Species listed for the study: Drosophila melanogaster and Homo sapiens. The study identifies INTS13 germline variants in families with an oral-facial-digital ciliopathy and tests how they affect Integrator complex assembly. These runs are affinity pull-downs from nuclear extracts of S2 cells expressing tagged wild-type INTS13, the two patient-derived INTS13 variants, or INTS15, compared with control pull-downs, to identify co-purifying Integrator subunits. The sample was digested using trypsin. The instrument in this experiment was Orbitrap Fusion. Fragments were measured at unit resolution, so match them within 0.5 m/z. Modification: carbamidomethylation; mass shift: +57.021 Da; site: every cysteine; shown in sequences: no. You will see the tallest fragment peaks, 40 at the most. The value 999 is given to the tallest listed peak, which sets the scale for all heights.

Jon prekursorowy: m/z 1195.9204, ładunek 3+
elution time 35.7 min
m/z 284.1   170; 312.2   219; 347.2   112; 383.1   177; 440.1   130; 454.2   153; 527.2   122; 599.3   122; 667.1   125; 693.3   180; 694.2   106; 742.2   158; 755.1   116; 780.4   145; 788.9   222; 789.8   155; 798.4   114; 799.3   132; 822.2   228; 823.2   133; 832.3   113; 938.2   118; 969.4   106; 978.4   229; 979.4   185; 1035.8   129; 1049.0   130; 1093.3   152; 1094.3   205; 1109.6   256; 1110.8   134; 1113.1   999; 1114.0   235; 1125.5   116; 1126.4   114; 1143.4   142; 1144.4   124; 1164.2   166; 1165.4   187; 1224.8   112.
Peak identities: [(693.3, "y6"), (822.2, "y7"), (978.4, "y9"), (1093.3, "y10"), (788.9, "y15++"), (832.3, "y16++"), (1143.4, "b11"), (440.1, "b4-H2O"), (527.2, "b5-H2O"), (742.2, "b7-H2O"), (1125.5, "b11-H2O"), (347.2, "y3 or y6++"), (694.2, "y6 isotope"), (823.2, "y7 isotope"), (1144.4, "b11 isotope")]
What it could be:
* ESLQSTNPTNAPWVALVNSPITTADGVESQMEAK [0.90]
Mods: none
Precursor error: +2.5 ppm
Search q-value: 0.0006
Precursor neutral mass: 3584.739 Da
Order taken from the database: E1-A11, P12-N18, P20-A24, G26-V27, S29-K34